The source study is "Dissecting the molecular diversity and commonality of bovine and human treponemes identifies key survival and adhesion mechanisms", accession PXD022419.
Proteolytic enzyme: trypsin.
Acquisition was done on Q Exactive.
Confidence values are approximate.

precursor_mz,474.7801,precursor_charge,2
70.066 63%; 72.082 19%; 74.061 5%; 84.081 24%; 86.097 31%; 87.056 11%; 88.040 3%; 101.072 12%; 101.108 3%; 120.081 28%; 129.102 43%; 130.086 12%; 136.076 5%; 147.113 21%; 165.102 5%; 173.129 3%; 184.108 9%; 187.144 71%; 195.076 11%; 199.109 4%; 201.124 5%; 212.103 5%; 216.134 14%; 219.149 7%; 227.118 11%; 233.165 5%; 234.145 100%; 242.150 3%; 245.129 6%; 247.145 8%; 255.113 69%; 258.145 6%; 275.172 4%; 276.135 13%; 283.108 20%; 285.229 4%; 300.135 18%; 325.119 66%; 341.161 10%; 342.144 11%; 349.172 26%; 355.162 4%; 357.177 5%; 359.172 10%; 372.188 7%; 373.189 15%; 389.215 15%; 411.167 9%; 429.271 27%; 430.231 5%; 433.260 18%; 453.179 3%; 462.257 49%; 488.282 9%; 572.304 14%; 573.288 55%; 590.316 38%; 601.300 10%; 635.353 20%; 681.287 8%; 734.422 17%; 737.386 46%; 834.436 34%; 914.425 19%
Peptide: TLVFVNQK - almost certain
PTMs: none
Molecular formula: C44H73N11O12
Calculated mass: 947.5440 Da
Precursor mass error: +1.7 ppm
Explained intensity: 29%
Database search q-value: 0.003
Observed mass: 947.546 Da
Residues the ladder does not order: T1-L2
Explained peaks:
72.08: imm(V)
74.06: a1
84.08: imm(K-17)
86.10: imm(L/I)
87.06: imm(N)
101.07: imm(Q)
101.11: imm(K)
120.08: imm(F)
129.10: y1-18
130.09: y1-17
147.11: y1
187.14: a2
258.15: y2-17
275.17: y2
372.19: y3-17
389.22: y3
488.28: y4
635.35: y5
734.42: y6
Apparently also in the isolation window: NPFQLDSK/2 at m/z 474.74, with b2 212.10, y2 234.15, y3 349.17, b3 359.17, y4 462.26, y5 590.32, y6 737.39, y7 834.44